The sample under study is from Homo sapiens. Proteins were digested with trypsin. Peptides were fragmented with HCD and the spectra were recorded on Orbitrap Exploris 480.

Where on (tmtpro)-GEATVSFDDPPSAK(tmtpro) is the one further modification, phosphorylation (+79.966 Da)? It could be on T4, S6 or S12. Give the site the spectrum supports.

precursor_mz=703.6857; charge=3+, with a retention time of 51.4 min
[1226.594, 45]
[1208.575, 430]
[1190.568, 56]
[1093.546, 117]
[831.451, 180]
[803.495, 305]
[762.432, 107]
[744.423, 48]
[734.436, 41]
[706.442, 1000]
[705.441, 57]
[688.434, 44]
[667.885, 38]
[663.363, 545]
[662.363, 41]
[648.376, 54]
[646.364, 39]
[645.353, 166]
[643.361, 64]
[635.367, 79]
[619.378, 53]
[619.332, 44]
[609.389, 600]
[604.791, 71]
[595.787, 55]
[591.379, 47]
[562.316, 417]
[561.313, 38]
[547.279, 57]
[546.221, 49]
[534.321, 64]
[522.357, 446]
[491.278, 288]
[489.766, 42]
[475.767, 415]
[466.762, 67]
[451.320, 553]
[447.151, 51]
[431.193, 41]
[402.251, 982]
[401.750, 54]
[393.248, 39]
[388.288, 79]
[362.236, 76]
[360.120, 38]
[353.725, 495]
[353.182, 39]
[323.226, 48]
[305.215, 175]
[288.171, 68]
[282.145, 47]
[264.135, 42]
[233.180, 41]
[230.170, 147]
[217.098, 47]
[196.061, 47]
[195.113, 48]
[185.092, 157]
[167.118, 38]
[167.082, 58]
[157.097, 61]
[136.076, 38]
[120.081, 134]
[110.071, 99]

The ions b(4) at 663.363 and b(5) at 762.432 fit S6 and not T4. The ions y(5)++ at 402.251, y(3) at 609.389 and y(4) at 706.442 fit S6 and not S12. The modification is assigned to S6: (tmtpro)-GEATVS(ph)FDDPPSAK(tmtpro).

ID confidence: 0.99
Peak assignments: y(4) at 706.44; y(5)++ at 402.25; y(3) at 609.39; y(1) at 451.32; b(4) at 663.36; y(4)++ at 353.73; y(2) at 522.36; b(9)-H3PO4 at 1208.58; b(3) at 562.32; y(5) at 803.50; b(2) at 491.28; b(6)-H3PO4 at 831.45; whole tag at 305.22; b(4)-H2O at 645.35; int. PS at 185.09; immonium F at 120.08; b(8)-H3PO4 at 1093.55; b(5) at 762.43; a(4) at 635.37; b(1) at 362.24; a(3) at 534.32; int. PS-CO at 157.10; int. PS-H2O at 167.08; int. PP at 195.11; b(5)-H2O at 744.42; int. PPS at 282.15; y(3)-H2O at 591.38; y(4)-H2O at 688.43; int. PPS-H2O at 264.14; a(5) at 734.44; y(5)-H2O++ at 393.25; int. PPSA at 353.18; int. PP-CO at 167.12